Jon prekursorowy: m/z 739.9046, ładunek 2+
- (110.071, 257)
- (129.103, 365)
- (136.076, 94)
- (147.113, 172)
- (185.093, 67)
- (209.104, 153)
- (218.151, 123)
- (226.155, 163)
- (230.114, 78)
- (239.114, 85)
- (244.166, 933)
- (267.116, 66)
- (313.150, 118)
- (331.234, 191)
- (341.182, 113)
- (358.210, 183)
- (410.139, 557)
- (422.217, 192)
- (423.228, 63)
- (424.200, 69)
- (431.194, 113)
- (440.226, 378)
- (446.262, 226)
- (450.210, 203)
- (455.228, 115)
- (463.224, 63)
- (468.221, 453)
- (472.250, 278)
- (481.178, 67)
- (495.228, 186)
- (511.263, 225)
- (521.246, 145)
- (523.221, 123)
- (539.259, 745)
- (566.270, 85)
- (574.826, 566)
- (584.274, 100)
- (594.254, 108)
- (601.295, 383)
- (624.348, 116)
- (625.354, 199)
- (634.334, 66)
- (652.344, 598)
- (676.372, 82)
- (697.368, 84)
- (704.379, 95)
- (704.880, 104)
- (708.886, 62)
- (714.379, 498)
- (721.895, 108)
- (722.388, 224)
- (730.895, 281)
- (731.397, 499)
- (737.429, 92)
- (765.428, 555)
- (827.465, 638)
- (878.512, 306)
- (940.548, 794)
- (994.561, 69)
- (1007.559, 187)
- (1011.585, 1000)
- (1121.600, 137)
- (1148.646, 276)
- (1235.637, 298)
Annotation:
- 147.113: y1
- 244.166: y2
- 358.210: y3
- 472.250: y4
- 601.295: y5
- 714.379: y6
- 827.465: y7
- 940.548: y8
- 1011.585: y9
- 1148.646: y10
- 574.826: y10^2+
- 625.354: y11^2+
- 704.379: y13^2+
- 230.114: b3
- 468.221: b5
- 539.259: b6
- 652.344: b7
- 765.428: b8
- 878.512: b9
- 1007.559: b10
- 1121.600: b11
- 1235.637: b12
- 129.103: y1-18
- 226.155: y2-18
- 341.182: y3-17
- 455.228: y4-17
- 584.274: y5-17
- 994.561: y9-17
- 313.150: b4-18
- 450.210: b5-18
- 521.246: b6-18
- 634.334: b7-18
- 440.226: a5
- 511.263: a6
- 624.348: a7
- 737.429: a8
- 730.895: precursor-18^2+
- 731.397: precursor-17^2+
- 209.104: int. HA
- 239.114: int. TH
- 110.071: H immonium
- 704.880: y13^2+ isotope
Interpretation: AGTTHALLIENNPK
Estimated probability: 0.99
Modifications: none
Monoisotopic mass: 1477.7889 Da
Explained intensity: 82%
Bonds covered: 12 of 13
Source protein: Large ribosomal subunit protein uL3 (rpl3, Q6LX10)
Species: Methanococcus maripaludis
Neutral mass: 1477.795 Da
Residues whose order the peaks leave open: G2-T3

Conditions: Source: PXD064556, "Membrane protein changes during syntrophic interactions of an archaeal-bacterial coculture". The study covers Nitratidesulfovibrio vulgaris str. Hildenborough and Methanococcus maripaludis S2. Peptides were generated by digestion with trypsin. Fragmentation by HCD; spectra measured on Orbitrap Exploris 480.